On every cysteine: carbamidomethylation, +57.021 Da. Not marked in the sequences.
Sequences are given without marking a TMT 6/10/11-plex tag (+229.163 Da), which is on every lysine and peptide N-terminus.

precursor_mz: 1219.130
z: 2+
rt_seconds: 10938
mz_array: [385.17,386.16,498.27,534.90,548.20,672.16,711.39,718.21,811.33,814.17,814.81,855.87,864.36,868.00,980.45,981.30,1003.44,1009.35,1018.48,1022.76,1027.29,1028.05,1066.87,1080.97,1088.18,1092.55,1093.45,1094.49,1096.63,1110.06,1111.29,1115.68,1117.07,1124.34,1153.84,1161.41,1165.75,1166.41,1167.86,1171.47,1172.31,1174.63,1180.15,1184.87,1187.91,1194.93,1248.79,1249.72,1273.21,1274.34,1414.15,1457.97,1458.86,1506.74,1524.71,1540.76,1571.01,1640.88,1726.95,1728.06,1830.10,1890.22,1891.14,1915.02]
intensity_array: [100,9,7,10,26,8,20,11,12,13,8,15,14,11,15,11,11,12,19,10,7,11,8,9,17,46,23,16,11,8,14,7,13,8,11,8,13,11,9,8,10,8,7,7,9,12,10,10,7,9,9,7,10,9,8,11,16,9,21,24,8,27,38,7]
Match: ASPDLLAEGTSWLGVYYPPTA
ID confidence: 0.90
Formula: C111[13C]4H170N23[15N]O34
Monoisotopic mass: 2436.2416 Da
Cleavages seen: 7 of 20
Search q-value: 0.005
Peptide ends: one end was not made by the enzyme
Peak annotations:
385.17 → y4+
386.16 → y4+ 13C
548.20 → y5+
711.39 → y6+
980.45 → y9+
981.30 → y9+ 13C
1166.41 → y10+ or b10-H2O+
1184.87 → b10+
1457.97 → b12+
1540.76 → y14+
1571.01 → b13+
1726.95 → b15+
1728.06 → b15+ 13C
1890.22 → b16+
1891.14 → b16+ 13C

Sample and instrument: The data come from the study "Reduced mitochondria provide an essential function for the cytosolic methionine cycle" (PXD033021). The specimen is from Paratrimastix pyriformis. Sample conditions: material: cells; tmt channels: differential centrifugation subcellular fractions (LOPIT). Digestion was done with trypsin. These are CID spectra acquired on Orbitrap Fusion. Low-resolution MS/MS; allow 0.5 m/z on fragment masses.